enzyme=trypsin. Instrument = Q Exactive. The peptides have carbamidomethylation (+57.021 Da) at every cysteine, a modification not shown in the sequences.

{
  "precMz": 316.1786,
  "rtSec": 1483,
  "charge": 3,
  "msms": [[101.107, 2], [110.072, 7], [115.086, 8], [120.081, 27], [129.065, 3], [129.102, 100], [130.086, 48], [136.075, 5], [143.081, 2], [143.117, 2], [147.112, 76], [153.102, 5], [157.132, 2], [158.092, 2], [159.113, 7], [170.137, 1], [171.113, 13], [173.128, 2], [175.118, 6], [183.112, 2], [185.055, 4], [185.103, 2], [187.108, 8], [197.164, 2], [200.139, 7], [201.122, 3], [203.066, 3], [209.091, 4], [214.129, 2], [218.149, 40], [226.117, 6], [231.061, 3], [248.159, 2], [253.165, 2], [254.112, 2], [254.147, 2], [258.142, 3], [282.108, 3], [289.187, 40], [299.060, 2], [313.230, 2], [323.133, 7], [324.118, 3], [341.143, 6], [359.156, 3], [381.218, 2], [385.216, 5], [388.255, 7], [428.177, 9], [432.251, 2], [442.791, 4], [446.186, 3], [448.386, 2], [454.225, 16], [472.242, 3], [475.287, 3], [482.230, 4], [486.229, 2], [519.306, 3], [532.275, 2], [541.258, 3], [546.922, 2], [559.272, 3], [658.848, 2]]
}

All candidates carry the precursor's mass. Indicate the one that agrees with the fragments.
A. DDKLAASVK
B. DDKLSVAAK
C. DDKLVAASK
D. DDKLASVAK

The answer is B.

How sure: near certain, 99%
Identified fragments: 129.10 -> y1-H2O, 147.11 -> y1, 130.09 -> y1-NH3, 289.19 -> y3, 218.15 -> y2, 454.23 -> b4-H2O, 171.11 -> VA internal, 115.09 -> AA-CO internal, 187.11 -> SV internal, 159.11 -> SV-CO internal, 388.26 -> y4, 200.14 -> y2-H2O, 341.14 -> b3-H2O, 541.26 -> b5-H2O, 472.24 -> b4, 231.06 -> b2, 475.29 -> y5, 201.12 -> y2-NH3, 359.16 -> b3, 203.07 -> a2, 559.27 -> b5, 143.08 -> AA internal, 143.12 -> VA-CO internal, 101.11 -> imm(K)